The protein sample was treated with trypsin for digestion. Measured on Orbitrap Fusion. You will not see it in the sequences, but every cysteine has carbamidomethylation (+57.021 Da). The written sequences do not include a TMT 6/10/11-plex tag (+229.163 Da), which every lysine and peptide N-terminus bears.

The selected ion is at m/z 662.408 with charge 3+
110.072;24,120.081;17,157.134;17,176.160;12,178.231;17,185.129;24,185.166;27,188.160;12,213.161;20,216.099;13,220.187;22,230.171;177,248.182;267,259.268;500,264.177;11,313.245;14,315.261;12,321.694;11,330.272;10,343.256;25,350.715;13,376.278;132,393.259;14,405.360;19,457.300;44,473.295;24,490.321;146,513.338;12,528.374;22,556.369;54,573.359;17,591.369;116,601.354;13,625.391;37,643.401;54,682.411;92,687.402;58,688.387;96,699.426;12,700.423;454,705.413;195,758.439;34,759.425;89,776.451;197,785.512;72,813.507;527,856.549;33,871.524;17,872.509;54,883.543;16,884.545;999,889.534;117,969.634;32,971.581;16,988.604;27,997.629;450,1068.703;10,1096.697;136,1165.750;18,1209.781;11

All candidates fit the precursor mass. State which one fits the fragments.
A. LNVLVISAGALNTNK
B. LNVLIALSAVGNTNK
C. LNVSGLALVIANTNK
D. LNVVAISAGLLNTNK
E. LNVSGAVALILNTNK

C, that is, LNVSGLALVIANTNK. Per candidate, the matched b and y ions number 9 for A, 7 for B, 17 for C, 9 for D and 9 for E.

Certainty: 99%
Explained peaks:
* 376.278 = y1
* 490.321 = y2
* 591.369 = y3
* 705.413 = y4
* 776.451 = y5
* 889.534 = y6
* 988.604 = y7
* 343.256 = b1
* 457.300 = b2
* 556.369 = b3
* 643.401 = b4
* 700.423 = b5
* 813.507 = b6
* 884.545 = b7
* 997.629 = b8
* 1096.697 = b9
* 1209.781 = b10
* 473.295 = y2-NH3
* 573.359 = y3-H2O
* 687.402 = y4-H2O
* 688.387 = y4-NH3
* 758.439 = y5-H2O
* 759.425 = y5-NH3
* 871.524 = y6-H2O
* 872.509 = y6-NH3
* 971.581 = y7-NH3
* 625.391 = b4-H2O
* 682.411 = b5-H2O
* 315.261 = a1
* 528.374 = a3
* 785.512 = a6
* 856.549 = a7
* 969.634 = a8
* 1068.703 = a9
* 157.134 = int LA-CO
* 185.129 = int LA
* 185.166 = int LV-CO
* 213.161 = int LV
* 216.099 = int NT
* 230.171 = whole tag